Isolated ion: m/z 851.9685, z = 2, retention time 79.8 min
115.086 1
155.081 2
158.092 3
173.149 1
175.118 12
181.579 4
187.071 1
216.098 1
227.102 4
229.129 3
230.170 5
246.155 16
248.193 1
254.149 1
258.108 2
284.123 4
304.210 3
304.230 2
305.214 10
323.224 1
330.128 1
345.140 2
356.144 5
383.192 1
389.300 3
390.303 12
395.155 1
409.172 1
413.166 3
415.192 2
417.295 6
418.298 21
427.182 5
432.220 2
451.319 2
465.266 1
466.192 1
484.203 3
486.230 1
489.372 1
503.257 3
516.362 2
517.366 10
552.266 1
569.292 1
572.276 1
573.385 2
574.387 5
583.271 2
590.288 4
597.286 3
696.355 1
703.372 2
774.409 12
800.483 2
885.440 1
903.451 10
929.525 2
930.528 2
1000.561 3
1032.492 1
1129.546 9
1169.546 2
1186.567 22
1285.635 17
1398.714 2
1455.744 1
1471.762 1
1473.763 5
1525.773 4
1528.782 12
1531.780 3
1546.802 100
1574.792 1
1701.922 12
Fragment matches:
* 175.118 = y1 +R
* 246.155 = y2 +A
* 432.220 = y4 +GE
* 503.257 = y5 +A
* 590.288 = y6 +S
* 703.372 = y7 +L
* 774.409 = y8 +A
* 903.451 = y9 +E
* 1032.492 = y10 +E
* 1129.546 = y11 +P
* 1186.567 = y12 +G
* 1285.635 = y13 +V
* 418.298 = b1 +(tmtpro)-L
* 517.366 = b2 +V
* 574.387 = b3 +G
* 800.483 = b5 +PE
* 929.525 = b6 +E
* 1000.561 = b7 +A
* 158.092 = y1-NH3
* 229.129 = y2-NH3
* 415.192 = y4-NH3
* 486.230 = y5-NH3
* 572.276 = y6-H2O
* 885.440 = y9-H2O
* 1169.546 = y12-NH3
* 390.303 = a1
* 489.372 = a2
* 155.081 = internal GP
* 187.071 = internal GE
* 216.098 = internal SAG
* 227.102 = internal PE
* 254.149 = internal VGP
* 258.108 = internal AGE
* 284.123 = internal GPE
* 330.128 = internal EEA
* 345.140 = internal SAGE
* 356.144 = internal PEE
* 383.192 = internal VGPE
* 413.166 = internal GPEE
* 427.182 = internal PEEA
* 305.214 = whole tag
* 930.528 = b6 iso1
Candidates:
1. (tmtpro)-LVGPEEALSAGEAR | 99%
Modifications: a TMTpro tag on the N-terminus
Monoisotopic mass: 1701.9222 Da
Precursor mass error: +0.1 ppm
Share of listed intensity explained: 54%
Bond coverage: 12 of 13
From protein: Multifunctional procollagen lysine hydroxylase and glycosyltransferase LH3 (Plod3, Q9R0E1)
Residues: 362-375

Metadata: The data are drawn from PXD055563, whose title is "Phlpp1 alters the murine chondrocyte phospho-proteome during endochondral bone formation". In terms of species, the sample is from Mus musculus. Conditions of this sample: material: chondrocytes; extract: total protein (unenriched); fraction: 09. The digestion used trypsin. Mass spectrometer used: Orbitrap Fusion Lumos.